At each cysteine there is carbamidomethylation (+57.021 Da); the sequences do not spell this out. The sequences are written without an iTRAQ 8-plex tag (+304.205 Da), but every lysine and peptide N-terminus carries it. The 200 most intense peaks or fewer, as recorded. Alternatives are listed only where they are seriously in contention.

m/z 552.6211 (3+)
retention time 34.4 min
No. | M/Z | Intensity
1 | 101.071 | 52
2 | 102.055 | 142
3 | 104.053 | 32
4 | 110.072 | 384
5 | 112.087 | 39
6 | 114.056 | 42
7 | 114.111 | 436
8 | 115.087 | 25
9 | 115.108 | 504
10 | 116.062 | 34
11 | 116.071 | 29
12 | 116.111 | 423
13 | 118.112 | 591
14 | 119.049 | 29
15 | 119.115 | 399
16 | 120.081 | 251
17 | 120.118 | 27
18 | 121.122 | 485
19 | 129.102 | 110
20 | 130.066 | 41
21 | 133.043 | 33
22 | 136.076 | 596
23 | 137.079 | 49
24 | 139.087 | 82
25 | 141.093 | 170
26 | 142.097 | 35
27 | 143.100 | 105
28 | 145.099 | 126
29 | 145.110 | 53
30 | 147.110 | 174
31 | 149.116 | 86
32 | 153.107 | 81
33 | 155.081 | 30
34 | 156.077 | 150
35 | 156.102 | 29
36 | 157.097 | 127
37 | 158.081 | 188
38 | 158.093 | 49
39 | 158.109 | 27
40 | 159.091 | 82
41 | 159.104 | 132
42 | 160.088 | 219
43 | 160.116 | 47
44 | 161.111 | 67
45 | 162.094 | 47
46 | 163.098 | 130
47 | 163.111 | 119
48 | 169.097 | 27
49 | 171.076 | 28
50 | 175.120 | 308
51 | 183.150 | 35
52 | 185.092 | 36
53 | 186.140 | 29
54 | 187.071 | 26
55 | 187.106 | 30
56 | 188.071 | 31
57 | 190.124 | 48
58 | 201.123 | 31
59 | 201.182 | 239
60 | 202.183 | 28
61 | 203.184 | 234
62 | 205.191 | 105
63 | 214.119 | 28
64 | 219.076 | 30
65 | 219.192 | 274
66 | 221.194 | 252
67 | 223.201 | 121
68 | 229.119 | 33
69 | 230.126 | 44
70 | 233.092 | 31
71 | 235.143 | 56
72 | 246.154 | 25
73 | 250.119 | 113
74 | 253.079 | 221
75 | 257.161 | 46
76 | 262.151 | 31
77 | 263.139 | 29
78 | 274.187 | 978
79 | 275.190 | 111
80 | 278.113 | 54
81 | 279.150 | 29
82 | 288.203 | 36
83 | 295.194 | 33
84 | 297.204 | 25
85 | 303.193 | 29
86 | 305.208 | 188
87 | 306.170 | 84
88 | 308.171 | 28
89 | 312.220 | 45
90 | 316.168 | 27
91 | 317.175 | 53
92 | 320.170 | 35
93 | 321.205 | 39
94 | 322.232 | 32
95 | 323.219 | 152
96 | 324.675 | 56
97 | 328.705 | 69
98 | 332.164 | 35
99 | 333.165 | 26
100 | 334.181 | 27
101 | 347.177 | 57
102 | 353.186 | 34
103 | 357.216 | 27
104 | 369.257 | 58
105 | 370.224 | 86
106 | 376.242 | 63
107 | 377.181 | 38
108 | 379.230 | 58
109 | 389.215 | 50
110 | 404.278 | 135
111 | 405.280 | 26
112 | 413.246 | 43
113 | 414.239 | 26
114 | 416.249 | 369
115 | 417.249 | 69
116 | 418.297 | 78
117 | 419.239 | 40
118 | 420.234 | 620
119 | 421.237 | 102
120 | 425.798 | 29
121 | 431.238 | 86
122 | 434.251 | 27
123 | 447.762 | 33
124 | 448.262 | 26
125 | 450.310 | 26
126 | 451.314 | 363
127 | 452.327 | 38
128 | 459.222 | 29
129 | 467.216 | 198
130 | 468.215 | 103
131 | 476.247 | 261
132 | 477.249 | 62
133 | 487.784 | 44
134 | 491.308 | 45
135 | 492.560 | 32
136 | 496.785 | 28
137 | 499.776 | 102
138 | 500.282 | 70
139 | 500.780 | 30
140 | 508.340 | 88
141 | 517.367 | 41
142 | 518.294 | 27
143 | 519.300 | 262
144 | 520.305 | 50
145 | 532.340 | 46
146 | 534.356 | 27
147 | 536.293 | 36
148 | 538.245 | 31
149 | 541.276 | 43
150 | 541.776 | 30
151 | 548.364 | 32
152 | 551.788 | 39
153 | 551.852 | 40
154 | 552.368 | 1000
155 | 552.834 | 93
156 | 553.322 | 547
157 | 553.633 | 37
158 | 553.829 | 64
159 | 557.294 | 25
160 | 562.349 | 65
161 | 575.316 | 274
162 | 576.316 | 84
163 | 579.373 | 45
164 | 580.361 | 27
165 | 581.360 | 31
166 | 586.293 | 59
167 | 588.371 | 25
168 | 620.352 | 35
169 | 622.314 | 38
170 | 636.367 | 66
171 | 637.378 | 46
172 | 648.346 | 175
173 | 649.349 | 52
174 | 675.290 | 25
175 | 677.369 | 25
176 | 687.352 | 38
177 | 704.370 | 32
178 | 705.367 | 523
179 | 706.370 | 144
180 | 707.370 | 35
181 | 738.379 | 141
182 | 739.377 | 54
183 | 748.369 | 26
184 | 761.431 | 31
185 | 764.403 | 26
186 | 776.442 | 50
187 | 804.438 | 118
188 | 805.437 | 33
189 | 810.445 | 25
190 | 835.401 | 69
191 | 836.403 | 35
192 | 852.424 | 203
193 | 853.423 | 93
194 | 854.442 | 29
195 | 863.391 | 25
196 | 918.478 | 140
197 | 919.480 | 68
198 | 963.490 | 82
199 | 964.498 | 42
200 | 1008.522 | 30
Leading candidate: DVEGVNYVSDVR [0.99]
PTMs: only the fixed ones | Formula: C64[13C]7H114N19[15N]O25 | Theoretical neutral mass: 1654.8469 Da | Precursor mass error: -3.3 ppm | Matched intensity: 43% | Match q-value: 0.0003 | Species: Penaeus vannamei | Observed mass: 1654.841 Da
Explained peaks: E immonium at 102.055; R-NH3 immonium at 112.087; reporter at 114.111; reporter at 115.108; reporter at 116.111; reporter at 118.112; reporter at 119.115; reporter at 120.118; reporter at 121.122; Y immonium at 136.076; Y immonium 13C at 137.079; y1-NH3 at 158.093; y1 at 175.120; y2-NH3 at 257.161; y2 at 274.187; y2 13C at 275.190; y5-H2O++ at 279.150; internal VNY at 377.181; y3 at 389.215; b1 at 420.234; b1 13C at 421.237; y4-NH3 at 459.222; y4 at 476.247; y4 13C at 477.249; a2 at 491.308; b2 at 519.300; b2 13C at 520.305; y5-H2O at 557.294; y5 at 575.316; y5 13C at 576.316; a3 at 620.352; b3 at 648.346; b3 13C at 649.349; b4-H2O at 687.352; b4 at 705.367; b4 13C at 706.370; b4 13C2 at 707.370; y6 at 738.379; y6 13C at 739.377; a5 at 776.442; b5 at 804.438; b5 13C at 805.437; y7-NH3 at 835.401; y7-NH3 13C at 836.403; y7 at 852.424; y7 13C at 853.423; b6 at 918.478; b6 13C at 919.480; y9 at 1008.522

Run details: Species of origin: Penaeus vannamei. Sample details: material: hepatopancreas; treatment: white spot syndrome virus infection; time: 12 h post infection. Protein cleavage by trypsin. MS instrument: Q Exactive HF.